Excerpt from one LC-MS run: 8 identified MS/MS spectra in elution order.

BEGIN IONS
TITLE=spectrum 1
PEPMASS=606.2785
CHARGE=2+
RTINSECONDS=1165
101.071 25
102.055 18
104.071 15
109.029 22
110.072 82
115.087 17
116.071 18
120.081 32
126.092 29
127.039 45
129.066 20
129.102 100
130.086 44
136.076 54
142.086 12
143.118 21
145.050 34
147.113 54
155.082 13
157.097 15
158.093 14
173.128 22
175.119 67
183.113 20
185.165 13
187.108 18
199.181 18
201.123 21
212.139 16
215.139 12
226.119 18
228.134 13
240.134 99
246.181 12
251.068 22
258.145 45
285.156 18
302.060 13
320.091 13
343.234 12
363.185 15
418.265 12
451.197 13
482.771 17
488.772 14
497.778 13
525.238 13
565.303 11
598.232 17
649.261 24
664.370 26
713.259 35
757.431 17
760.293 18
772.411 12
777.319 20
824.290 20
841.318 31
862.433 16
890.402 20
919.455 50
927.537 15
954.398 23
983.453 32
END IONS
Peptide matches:
- GSLLQDM(ox)SGC(cam)K [firm]
Mass error: +8.4 ppm
Cleavages seen: 6 of 10
Labelled peaks: 147.113 y1, 451.197 y4, 598.232 y5, 713.259 y6, 841.318 y7, 954.398 y8, 258.145 b3, 129.102 y1-H2O, 130.086 y1-NH3, 649.261 y6-CH4SO, 777.319 y7-CH4SO, 824.290 y7-NH3, 890.402 y8-CH4SO, 525.238 y9-H2O^2, 240.134 b3-H2O, 101.071 immonium Q

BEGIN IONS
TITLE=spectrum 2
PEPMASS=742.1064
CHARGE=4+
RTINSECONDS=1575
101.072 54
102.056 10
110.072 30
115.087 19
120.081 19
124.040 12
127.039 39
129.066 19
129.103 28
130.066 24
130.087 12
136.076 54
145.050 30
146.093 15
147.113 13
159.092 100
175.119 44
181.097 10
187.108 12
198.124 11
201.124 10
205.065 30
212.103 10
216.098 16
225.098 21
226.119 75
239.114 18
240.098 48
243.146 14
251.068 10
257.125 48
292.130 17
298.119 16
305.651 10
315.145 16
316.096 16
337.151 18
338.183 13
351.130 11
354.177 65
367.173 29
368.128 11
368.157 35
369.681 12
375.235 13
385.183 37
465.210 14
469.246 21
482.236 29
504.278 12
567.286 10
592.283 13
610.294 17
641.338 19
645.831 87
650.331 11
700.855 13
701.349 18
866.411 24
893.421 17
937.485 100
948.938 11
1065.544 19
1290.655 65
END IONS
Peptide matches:
- QQQPQQQWQGM(ox)YQPQQPAQHESIR [firm]
Mass error: +9.4 ppm
Cleavages seen: 13 of 23
Labelled peaks: 175.119 y1, 375.235 y3, 504.278 y4, 641.338 y5, 937.485 y8, 469.246 y8^2, 1065.544 y9, 1290.655 y11, 645.831 y11^2, 893.421 y15^2, 257.125 b2, 385.183 b3, 482.236 b4, 610.294 b5, 866.411 b7, 700.855 y12-H2O^2, 701.349 y12-NH3^2, 948.938 y16-NH3^2, 239.114 b2-H2O, 240.098 b2-NH3, 367.173 b3-H2O, 368.157 b3-NH3, 465.210 b4-NH3, 592.283 b5-H2O, 101.072 a1, 198.124 internal QP-CO, 201.124 internal SI, 205.065 internal GM(ox), 226.119 internal QP, 292.130 internal YQ, 315.145 internal QW, 354.177 internal QQP, 368.128 internal GM(ox)Y, 650.331 internal PQQPAQ, 102.056 immonium E, 110.072 immonium H, 136.076 immonium Y, 159.092 immonium W

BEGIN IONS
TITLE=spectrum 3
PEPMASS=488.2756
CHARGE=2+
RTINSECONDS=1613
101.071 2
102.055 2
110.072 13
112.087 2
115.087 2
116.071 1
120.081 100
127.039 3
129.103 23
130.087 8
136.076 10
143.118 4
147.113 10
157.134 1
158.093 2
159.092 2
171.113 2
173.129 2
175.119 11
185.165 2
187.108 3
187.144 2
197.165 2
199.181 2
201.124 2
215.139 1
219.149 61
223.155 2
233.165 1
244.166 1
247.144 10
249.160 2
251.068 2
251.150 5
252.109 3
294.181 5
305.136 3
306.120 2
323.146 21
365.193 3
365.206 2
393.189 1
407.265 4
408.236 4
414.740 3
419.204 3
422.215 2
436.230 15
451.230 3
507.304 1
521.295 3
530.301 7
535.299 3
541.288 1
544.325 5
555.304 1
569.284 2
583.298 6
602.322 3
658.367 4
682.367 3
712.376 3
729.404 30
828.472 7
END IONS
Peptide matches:
- FVANHLFK [firm]
Mass error: +2.9 ppm
Cleavages seen: 7 of 7
Labelled peaks: 147.113 y1, 294.181 y2, 407.265 y3, 544.325 y4, 658.367 y5, 729.404 y6, 365.206 y6^2, 828.472 y7, 414.740 y7^2, 247.144 b2, 569.284 b5, 682.367 b6, 129.103 y1-H2O, 130.087 y1-NH3, 712.376 y6-NH3, 219.149 a2, 541.288 a5, 143.118 internal VA-CO, 171.113 internal VA, 223.155 internal HL-CO, 251.150 internal HL, 252.109 internal NH, 323.146 internal ANH, 365.193 internal NHL, 422.215 internal VANH, 436.230 internal ANHL, 110.072 immonium H, 120.081 immonium F

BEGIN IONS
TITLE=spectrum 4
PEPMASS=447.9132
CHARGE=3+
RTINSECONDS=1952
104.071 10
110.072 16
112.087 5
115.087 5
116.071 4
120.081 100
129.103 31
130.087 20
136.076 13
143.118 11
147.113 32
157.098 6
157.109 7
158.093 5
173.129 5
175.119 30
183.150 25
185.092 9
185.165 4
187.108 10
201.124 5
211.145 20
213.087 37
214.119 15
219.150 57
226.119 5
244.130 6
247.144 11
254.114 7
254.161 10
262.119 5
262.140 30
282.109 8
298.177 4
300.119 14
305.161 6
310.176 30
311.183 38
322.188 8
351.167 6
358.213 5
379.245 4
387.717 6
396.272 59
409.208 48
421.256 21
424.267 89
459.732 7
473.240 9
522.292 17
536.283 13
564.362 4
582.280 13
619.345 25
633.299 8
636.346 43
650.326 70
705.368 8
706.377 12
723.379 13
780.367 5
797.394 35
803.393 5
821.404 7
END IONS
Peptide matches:
- RPGLPDSPIFDK [firm]
Mass error: +6.6 ppm
Cleavages seen: 10 of 11
Labelled peaks: 147.113 y1, 262.140 y2, 409.208 y3, 522.292 y4, 619.345 y5, 310.176 y5^2, 706.377 y6, 821.404 y7, 459.732 y8^2, 254.161 b2, 311.183 b3, 424.267 b4, 636.346 b6, 723.379 b7, 129.103 y1-H2O, 130.087 y1-NH3, 244.130 y2-H2O, 705.368 b7-H2O, 396.272 a4, 157.098 internal SP-CO, 183.150 internal LP-CO, 185.092 internal SP, 211.145 internal LP, 213.087 internal PD, 282.109 internal PDS-H2O, 298.177 internal SPI, 300.119 internal PDS, 358.213 internal PIF, 473.240 internal PIFD, 112.087 immonium R-NH3, 120.081 immonium F

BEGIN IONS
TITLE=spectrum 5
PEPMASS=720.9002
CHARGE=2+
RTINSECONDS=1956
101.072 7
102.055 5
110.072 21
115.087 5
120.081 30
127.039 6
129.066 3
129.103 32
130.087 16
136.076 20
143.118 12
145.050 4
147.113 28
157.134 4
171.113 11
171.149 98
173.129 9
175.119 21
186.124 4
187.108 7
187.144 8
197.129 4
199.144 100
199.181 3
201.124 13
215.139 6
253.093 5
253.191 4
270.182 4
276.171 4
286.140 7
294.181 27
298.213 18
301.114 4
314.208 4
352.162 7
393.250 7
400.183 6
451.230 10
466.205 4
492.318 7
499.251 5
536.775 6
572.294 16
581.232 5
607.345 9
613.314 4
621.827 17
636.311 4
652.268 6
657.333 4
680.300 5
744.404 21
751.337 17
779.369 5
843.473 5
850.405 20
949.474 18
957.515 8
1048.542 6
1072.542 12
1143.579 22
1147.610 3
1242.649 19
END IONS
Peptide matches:
- VVVADNVHDVVFK [firm]
Mass error: +6.0 ppm
Cleavages seen: 11 of 12
Labelled peaks: 147.113 y1, 294.181 y2, 393.250 y3, 492.318 y4, 607.345 y5, 744.404 y6, 843.473 y7, 957.515 y8, 1072.542 y9, 536.775 y9^2, 1143.579 y10, 572.294 y10^2, 1242.649 y11, 621.827 y11^2, 199.144 b2, 298.213 b3, 949.474 b9, 1048.542 b10, 1147.610 b11, 129.103 y1-H2O, 130.087 y1-NH3, 276.171 y2-H2O, 613.314 y11-NH3^2, 171.149 a2, 143.118 internal VA-CO, 171.113 internal VA, 253.093 internal HD, 270.182 internal VVA, 286.140 internal VAD, 301.114 internal ADN, 352.162 internal VHD, 400.183 internal VADN, 451.230 internal VHDV, 466.205 internal DNVH, 110.072 immonium H, 120.081 immonium F

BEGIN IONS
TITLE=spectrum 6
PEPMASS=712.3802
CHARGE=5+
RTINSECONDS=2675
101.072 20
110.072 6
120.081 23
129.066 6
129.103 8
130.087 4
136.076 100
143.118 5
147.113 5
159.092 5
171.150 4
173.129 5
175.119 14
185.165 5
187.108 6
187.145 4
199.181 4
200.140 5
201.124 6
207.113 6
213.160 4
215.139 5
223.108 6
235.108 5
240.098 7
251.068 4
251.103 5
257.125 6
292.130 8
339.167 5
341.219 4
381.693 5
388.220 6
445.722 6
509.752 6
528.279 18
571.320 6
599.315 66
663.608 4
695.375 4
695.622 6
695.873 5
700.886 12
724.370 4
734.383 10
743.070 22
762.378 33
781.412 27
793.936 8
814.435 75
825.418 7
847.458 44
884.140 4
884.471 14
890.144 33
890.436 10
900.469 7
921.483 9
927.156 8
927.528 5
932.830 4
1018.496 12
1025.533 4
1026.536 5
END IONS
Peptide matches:
- RELEAYQQVVDQQLRDVSPGYRPITVSPGTR [good]
Mass error: +7.3 ppm
Cleavages seen: 12 of 30
Labelled peaks: 175.119 y1, 927.528 y9, 700.886 y13^2, 793.936 y15^2, 743.070 y20^3, 781.412 y21^3, 814.435 y22^3, 847.458 y23^3, 890.144 y24^3, 932.830 y25^3, 528.279 b4, 599.315 b5, 762.378 b6, 381.693 b6^2, 890.436 b7, 445.722 b7^2, 1018.496 b8, 509.752 b8^2, 207.113 y4-NH3^2, 571.320 a5, 734.383 a6, 173.129 internal TV-CO, 187.108 internal VS, 187.145 internal IT-CO, 201.124 internal TV, 215.139 internal IT, 235.108 internal AY, 257.125 internal QQ, 292.130 internal YQ, 101.072 immonium Q, 136.076 immonium Y

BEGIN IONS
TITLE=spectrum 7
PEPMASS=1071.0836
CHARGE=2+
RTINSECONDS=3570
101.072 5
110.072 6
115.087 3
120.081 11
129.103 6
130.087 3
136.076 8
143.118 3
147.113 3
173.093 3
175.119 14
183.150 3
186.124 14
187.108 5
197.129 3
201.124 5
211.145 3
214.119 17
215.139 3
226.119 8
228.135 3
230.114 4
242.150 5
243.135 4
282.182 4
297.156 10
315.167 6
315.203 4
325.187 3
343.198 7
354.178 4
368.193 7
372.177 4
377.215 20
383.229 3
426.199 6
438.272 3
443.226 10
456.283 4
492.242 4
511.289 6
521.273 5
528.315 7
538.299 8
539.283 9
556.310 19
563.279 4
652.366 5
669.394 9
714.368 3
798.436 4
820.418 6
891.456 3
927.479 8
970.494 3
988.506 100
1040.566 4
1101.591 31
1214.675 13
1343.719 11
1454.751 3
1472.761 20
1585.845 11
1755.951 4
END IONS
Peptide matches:
- NVTAGLIEEILPAGSIADTTR [firm]
Mass error: +7.0 ppm
Cleavages seen: 16 of 20
From protein: Serpin domain-containing protein (LOC123452971, A0A8I6Y435)
Position in protein: 154-174
Labelled peaks: 175.119 y1, 377.215 y3, 492.242 y4, 563.279 y5, 820.418 y8, 891.456 y9, 988.506 y10, 1101.591 y11, 1214.675 y12, 1343.719 y13, 1472.761 y14, 1585.845 y15, 1755.951 y17, 214.119 b2, 315.167 b3, 443.226 b5, 556.310 b6, 669.394 b7, 798.436 b8, 927.479 b9, 1040.566 b10, 970.494 y10-H2O, 1454.751 y14-H2O, 297.156 b3-H2O, 368.193 b4-H2O, 426.199 b5-NH3, 538.299 b6-H2O, 539.283 b6-NH3, 652.366 b7-NH3, 186.124 a2, 528.315 a6, 173.093 internal TA, 183.150 internal LP-CO, 201.124 internal VT, 211.145 internal LP, 215.139 internal IE-CO, 226.119 internal PAG, 230.114 internal TAG, 242.150 internal AGL, 243.135 internal IE, 282.182 internal LPA, 343.198 internal TAGL, 372.177 internal IEE

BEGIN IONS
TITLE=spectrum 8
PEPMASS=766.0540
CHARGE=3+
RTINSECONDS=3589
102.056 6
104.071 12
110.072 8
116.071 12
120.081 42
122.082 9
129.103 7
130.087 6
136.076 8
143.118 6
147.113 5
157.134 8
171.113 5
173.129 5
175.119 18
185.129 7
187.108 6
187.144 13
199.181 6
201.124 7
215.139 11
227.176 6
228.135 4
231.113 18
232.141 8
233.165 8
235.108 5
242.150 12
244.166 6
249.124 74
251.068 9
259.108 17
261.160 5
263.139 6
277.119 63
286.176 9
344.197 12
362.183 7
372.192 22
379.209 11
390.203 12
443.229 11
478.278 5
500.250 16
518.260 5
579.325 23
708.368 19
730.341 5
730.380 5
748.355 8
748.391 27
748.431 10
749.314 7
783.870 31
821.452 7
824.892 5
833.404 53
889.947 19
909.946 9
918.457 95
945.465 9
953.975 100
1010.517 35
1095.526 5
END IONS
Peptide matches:
- EFIAGIVGREEC(cam)NLETVFGR [firm]
Mass error: +3.7 ppm
Cleavages seen: 14 of 19
Labelled peaks: 175.119 y1, 232.141 y2, 379.209 y3, 478.278 y4, 579.325 y5, 708.368 y6, 821.452 y7, 1095.526 y9, 783.870 y13^2, 833.404 y14^2, 889.947 y15^2, 918.457 y16^2, 953.975 y17^2, 1010.517 y18^2, 277.119 b2, 390.203 b3, 518.260 b5, 909.946 b16^2, 362.183 y3-NH3, 824.892 y14-NH3^2, 945.465 y17-NH3^2, 259.108 b2-H2O, 372.192 b3-H2O, 443.229 b4-H2O, 500.250 b5-H2O, 102.056 a1, 249.124 a2, 143.118 internal GI-CO, 157.134 internal IA-CO, 171.113 internal GI, 173.129 internal TV-CO, 185.129 internal IA, 201.124 internal TV, 228.135 internal NL, 233.165 internal FI-CO, 242.150 internal IAG, 261.160 internal FI, 120.081 immonium F

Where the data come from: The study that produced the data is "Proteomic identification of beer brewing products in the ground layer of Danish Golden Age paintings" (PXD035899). Palaeoproteomic analysis of the ground layer of canvas paintings from the Danish Golden Age, to identify the protein-based materials used. Samples from ten paintings were digested and measured by LC-MS/MS alongside laboratory blanks, and the data were also processed with a metabolomics workflow. Proteolysis was carried out with trypsin. The peptide ions were fragmented by HCD; the mass spectrometer was Q Exactive HF.